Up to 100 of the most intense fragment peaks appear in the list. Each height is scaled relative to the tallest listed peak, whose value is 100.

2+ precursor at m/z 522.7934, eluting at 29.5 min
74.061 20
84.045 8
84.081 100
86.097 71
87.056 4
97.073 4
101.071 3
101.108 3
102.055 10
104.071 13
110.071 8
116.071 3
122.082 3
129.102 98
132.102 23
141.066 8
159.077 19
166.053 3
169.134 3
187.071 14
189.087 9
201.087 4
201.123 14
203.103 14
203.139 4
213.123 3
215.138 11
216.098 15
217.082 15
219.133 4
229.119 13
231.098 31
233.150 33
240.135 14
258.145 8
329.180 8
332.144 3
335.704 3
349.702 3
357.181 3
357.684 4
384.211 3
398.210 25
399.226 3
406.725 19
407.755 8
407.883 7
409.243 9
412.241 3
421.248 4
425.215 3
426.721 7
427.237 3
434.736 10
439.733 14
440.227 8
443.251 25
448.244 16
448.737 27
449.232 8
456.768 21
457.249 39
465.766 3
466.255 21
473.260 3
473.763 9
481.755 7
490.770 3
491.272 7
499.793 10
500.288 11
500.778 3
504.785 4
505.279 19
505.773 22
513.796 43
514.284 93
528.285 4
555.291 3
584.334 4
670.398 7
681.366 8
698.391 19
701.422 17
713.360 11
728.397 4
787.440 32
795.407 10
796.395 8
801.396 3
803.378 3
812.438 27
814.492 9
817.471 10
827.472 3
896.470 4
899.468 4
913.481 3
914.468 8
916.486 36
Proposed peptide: KENRGINTL
Certainty: very strong
Also possible: none found
Mods: none | Elemental formula: C43H77N15O15 | Monoisotopic mass: 1043.5724 Da | Intensity explained: 56% | Backbone bonds with an ion: 6 of 8 | Stretches of unproven order: N3-R4, G5-I6
Peaks accounted for:
mz,ion
74.061,imm T
84.045,imm E-H2O
84.081,imm K-NH3
86.097,imm L/I
87.056,imm N
101.108,a1
102.055,imm E
132.102,y1
215.138,y2-H2O
216.098,int(NT)
233.150,y2
240.135,b2-H2O
258.145,b2
329.180,y3-H2O
349.702,b6++
398.210,b7-NH3++
406.725,b7++
443.251,y4-NH3
448.244,b8-H2O++
448.737,b8-NH3++
457.249,b8++
513.796,p-H2O++
514.284,p-NH3++
528.285,b4
670.398,a6
681.366,b6-NH3
698.391,b6
787.440,y7
795.407,b7-NH3
812.438,b7
896.470,b8-NH3
899.468,y8-NH3
913.481,b8
916.486,y8

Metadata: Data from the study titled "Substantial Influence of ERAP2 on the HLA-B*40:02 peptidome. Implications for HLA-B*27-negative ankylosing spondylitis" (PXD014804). The origin of the sample is Homo sapiens. Experimental condition: strain: HMy2.C1R transfected with HLA-B*40:02; material: B lymphoblastoid cells; extract: HLA class I-bound peptides (W6/32 immunoaffinity, acid elution). Data were acquired on peptides that had not been treated with a protease. These are HCD spectra acquired on Q Exactive.